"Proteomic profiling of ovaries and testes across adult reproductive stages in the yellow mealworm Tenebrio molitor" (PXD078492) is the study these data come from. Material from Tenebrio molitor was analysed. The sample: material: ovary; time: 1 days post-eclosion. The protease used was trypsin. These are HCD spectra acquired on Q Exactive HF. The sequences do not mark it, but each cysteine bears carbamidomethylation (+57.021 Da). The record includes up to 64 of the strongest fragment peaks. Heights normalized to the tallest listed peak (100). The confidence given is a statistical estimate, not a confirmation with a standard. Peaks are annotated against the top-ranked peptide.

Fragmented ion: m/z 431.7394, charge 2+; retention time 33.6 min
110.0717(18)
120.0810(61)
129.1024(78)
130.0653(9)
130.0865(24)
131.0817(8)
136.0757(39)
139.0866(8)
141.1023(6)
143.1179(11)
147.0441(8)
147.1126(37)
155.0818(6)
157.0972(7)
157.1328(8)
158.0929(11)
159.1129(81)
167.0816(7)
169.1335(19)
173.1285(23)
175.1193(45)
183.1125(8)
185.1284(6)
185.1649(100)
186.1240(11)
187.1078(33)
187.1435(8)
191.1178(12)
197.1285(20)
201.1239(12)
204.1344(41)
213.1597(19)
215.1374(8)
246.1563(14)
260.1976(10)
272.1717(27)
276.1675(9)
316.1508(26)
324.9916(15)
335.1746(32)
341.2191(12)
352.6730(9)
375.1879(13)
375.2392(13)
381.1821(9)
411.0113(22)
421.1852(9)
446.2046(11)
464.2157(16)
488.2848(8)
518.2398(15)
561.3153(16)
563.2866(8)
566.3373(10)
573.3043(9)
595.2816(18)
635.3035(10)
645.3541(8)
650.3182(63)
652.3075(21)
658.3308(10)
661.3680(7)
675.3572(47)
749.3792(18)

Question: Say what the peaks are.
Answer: 129.1024 is y1-H2O | 130.0865 is y1-NH3 | 147.1126 is y1 | 185.1649 is a2 | 186.1240 is y2-H2O | 187.1078 is y2-NH3 | 204.1344 is y2 | 213.1597 is b2 | 316.1508 is SVE internal | 335.1746 is y3 | 446.2046 is y4-H2O | 464.2157 is y4 | 563.2866 is y5 | 650.3182 is y6 | 749.3792 is y7

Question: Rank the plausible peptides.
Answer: LVSVEMGK (99%)

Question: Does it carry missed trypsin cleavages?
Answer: None present.

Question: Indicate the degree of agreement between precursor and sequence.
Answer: With a calculated m/z of 431.7388, the error comes to +1.5 ppm.

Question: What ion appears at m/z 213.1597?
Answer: The ion b2 gives the peak at m/z 213.1597; it corresponds to the first 2 residues (LV), charge 1+.